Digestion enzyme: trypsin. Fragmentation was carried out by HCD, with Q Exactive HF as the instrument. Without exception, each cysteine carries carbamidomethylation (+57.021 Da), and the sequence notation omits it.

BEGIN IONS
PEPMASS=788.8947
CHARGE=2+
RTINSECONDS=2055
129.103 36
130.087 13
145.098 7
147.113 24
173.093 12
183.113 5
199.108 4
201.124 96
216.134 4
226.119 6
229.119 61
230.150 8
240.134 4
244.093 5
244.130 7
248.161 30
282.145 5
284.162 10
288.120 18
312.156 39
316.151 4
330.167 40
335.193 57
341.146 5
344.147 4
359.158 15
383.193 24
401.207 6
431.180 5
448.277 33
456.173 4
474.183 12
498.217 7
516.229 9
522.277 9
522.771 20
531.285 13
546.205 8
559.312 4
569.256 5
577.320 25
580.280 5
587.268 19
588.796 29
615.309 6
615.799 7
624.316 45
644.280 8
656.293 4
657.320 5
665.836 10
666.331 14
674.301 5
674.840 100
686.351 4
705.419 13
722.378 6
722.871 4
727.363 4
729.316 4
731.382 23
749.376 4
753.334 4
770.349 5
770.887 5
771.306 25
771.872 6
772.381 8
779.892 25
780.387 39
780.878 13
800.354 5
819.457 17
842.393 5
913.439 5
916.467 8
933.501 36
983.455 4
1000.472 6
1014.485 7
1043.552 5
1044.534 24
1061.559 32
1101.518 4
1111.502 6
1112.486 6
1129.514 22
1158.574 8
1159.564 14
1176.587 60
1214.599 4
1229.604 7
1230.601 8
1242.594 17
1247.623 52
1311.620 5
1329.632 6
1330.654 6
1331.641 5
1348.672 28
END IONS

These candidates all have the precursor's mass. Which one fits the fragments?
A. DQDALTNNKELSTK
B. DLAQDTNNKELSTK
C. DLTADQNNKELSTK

C
The counts of b and y ions that match are 15 for A, 17 for B and 25 for C.

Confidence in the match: 99%
Ions assigned:
m/z 674.840: y(12)^2
m/z 201.124: a(2)
m/z 229.119: b(2)
m/z 1176.587: y(10)
m/z 335.193: y(3)
m/z 1247.623: y(11)
m/z 624.316: y(11)^2
m/z 330.167: b(3)
m/z 780.387: precursor-NH3^2
m/z 312.156: b(3)-H2O
m/z 129.103: y(1)-H2O
m/z 933.501: y(8)
m/z 448.277: y(4)
m/z 1061.559: y(9)
m/z 248.161: y(2)
m/z 588.796: y(10)^2
m/z 1348.672: y(12)
m/z 779.892: precursor-H2O^2
m/z 577.320: y(5)
m/z 383.193: b(4)-H2O
m/z 147.113: y(1)
m/z 1044.534: y(9)-NH3
m/z 731.382: y(13)^2
m/z 1129.514: b(10)
m/z 522.771: y(9)-NH3^2
m/z 288.120: int(TAD)
m/z 819.457: y(7)
m/z 1242.594: b(11)
m/z 666.331: y(12)-NH3^2
m/z 1159.564: y(10)-NH3
m/z 705.419: y(6)
m/z 531.285: y(9)^2
m/z 130.087: y(1)-NH3
m/z 173.093: int(TA)
m/z 665.836: y(12)-H2O^2
m/z 522.277: y(9)-H2O^2
m/z 516.229: b(5)
m/z 1230.601: y(11)-NH3
m/z 916.467: y(8)-NH3
m/z 230.150: y(2)-H2O
m/z 1158.574: y(10)-H2O
m/z 145.098: int(TA-CO)
m/z 1229.604: y(11)-H2O
m/z 498.217: b(5)-H2O
m/z 615.799: y(11)-NH3^2
m/z 1112.486: b(10)-NH3
m/z 1111.502: b(10)-H2O
m/z 401.207: b(4)
m/z 722.378: y(13)-H2O^2
m/z 615.309: y(11)-H2O^2
m/z 1000.472: b(9)
m/z 1330.654: y(12)-H2O
m/z 1329.632: b(12)
m/z 580.280: y(10)-NH3^2
m/z 1331.641: y(12)-NH3
m/z 1043.552: y(9)-H2O
m/z 1311.620: b(12)-H2O
m/z 244.093: int(DQ)
m/z 1101.518: a(10)
m/z 1214.599: a(11)
m/z 559.312: y(5)-H2O
m/z 722.871: y(13)-NH3^2